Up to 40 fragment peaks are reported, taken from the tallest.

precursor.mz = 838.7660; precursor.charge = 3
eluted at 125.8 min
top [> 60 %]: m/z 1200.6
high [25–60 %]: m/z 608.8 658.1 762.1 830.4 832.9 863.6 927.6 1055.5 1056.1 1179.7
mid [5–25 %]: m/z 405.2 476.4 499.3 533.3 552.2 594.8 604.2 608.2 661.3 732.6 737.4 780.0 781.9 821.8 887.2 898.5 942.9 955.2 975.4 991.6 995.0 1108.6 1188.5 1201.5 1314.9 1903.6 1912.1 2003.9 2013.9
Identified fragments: 405.2 [y3] | 476.4 [y4] | 533.3 [b6] | 552.2 [y12++] | 604.2 [y5 or b7] | 608.8 [b14++] | 658.1 [b15++] | 661.3 [y6] | 832.9 [prec-H2O+++] | 863.6 [b20++] | 898.5 [y20-H2O++] | 927.6 [b22++] | 975.4 [y10] | 991.6 [y22++] | 1055.5 [b25++ or b12-H2O] | 1200.6 [y13] | 1201.5 [y13 M+1] | 1314.9 [b15]
Rank 1: FGVSAAAPAAVMAAVPAGDAGAGQAEEK
Conf.: probable
Mods: none | Mass error: +21.5 ppm | Explained intensity: 53% | Source protein: Large ribosomal subunit protein bL12 (rplL, A0A975GL12) | Position in protein: 32-59

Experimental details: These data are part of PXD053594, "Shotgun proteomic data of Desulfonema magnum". Origin (species): Desulfonema magnum str. Montpellier. Sample details: material: cells; medium: benzoate; extract: whole-cell lysate, in-solution tryptic digest (shotgun). Digestion protease: trypsin. For these measurements the instrument was Bruker Daltonics amaZon series. Fragment masses are of low resolution, good to about 0.5 m/z.